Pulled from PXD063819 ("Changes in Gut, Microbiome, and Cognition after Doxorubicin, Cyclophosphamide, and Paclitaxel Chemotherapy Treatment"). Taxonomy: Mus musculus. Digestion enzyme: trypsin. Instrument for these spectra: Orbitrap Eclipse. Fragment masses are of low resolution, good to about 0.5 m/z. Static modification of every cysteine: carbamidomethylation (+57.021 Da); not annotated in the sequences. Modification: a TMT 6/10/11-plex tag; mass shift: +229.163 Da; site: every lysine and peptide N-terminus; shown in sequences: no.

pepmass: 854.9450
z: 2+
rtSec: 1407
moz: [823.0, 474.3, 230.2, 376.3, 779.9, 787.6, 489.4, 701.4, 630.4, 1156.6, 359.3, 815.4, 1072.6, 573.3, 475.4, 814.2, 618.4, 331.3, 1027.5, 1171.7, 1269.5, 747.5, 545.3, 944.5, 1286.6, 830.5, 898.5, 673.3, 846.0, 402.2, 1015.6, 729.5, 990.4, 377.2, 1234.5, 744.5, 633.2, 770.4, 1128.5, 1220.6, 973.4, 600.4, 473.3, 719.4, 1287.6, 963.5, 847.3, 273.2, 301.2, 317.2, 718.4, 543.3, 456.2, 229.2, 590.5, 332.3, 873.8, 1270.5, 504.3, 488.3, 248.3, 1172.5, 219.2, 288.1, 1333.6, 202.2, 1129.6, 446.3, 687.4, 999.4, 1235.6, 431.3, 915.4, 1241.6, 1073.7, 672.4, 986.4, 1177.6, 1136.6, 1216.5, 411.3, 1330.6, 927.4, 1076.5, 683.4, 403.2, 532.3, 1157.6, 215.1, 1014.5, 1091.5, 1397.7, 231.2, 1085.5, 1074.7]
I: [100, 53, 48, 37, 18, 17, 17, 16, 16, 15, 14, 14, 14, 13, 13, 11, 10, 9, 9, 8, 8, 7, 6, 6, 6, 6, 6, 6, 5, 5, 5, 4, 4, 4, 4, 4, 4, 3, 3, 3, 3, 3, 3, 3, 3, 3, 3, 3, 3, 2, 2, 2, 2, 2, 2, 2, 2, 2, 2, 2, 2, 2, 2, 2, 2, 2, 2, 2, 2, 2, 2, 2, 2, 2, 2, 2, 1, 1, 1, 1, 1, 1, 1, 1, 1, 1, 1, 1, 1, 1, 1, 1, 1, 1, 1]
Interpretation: EDVGANM[Oxidation]EEIK, secure
Theoretical neutral mass: 1707.8755 Da; Explained intensity: 40%; Cleavages seen: 10 of 10; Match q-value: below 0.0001; From protein: Cadherin-related family member 2 (Cdhr2, E9Q7P9); Organism: Mus musculus; Observed mass: 1707.875 Da
Fragment ions:
a(1): 331.3
b(1): 359.3
y(1): 376.3
y(1)+i: 377.2
b(2)-18: 456.2
b(2): 474.3
b(2)+i: 475.4
y(2): 489.4
a(3): 545.3
b(3): 573.3
y(3)-18: 600.4
y(3): 618.4
b(4): 630.4
a(5): 673.3
b(5): 701.4
y(4)-18: 729.5
y(4): 747.5
b(6): 815.4
parent-18^2: 846.0
b(7)-18: 944.5
b(9): 1220.6